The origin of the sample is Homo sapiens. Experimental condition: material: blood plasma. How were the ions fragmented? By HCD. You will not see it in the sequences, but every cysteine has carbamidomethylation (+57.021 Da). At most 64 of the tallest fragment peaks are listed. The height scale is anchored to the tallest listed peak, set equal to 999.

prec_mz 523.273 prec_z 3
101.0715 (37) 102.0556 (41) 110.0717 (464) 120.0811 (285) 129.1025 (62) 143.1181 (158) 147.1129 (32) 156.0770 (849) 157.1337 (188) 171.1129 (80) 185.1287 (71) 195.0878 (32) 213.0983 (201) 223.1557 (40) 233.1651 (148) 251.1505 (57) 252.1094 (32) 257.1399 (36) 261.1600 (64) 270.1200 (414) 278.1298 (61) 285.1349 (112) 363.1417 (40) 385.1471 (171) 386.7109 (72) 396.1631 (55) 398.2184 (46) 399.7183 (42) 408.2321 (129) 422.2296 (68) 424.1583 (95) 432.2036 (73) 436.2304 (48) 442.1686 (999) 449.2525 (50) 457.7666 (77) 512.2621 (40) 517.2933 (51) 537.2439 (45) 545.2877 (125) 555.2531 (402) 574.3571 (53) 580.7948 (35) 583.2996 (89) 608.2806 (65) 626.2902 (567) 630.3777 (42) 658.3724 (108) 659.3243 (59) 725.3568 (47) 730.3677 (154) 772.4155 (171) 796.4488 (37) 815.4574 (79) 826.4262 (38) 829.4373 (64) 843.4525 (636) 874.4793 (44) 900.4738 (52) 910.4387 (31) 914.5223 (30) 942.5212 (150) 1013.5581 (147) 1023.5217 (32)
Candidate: IFFHLNAVALGDGGH (99%)
Modifications: none; Bond coverage: 13 of 14; Species: Homo sapiens; Precursor neutral mass: 1566.797 Da
Labelled peaks:
ion	m/z
H immonium	110.0717
F immonium	120.0811
int(AV-CO)	143.1181
y(1)+	156.0770
int(AL-CO)	157.1337
int(AV)	171.1129
int(AL)	185.1287
y(2)-H2O+	195.0878
y(2)+	213.0983
int(HL-CO)	223.1557
a(2)+	233.1651
int(HL)	251.1505
y(3)-H2O+	252.1094
int(FH-CO)	257.1399
b(2)+	261.1600
y(3)+	270.1200
y(6)++	278.1298
int(FH)	285.1349
y(4)+	385.1471
b(6)++	386.7109
int(FHL)	398.2184
b(3)+	408.2321
b(7)++	422.2296
y(5)-H2O+	424.1583
int(FFH)	432.2036
int(HLNA)	436.2304
y(5)+	442.1686
y(11)++	512.2621
a(4)+	517.2933
y(6)-H2O+	537.2439
b(4)+	545.2877
y(6)+	555.2531
y(12)++	580.7948
y(7)-H2O+	608.2806
y(7)+	626.2902
a(5)+	630.3777
b(5)+	658.3724
y(8)+	725.3568
b(6)+	772.4155
a(7)+	815.4574
b(7)-NH3+	826.4262
b(7)+	843.4525
y(10)+	910.4387
a(8)+	914.5223
b(8)+	942.5212
b(9)+	1013.5581
y(11)+	1023.5217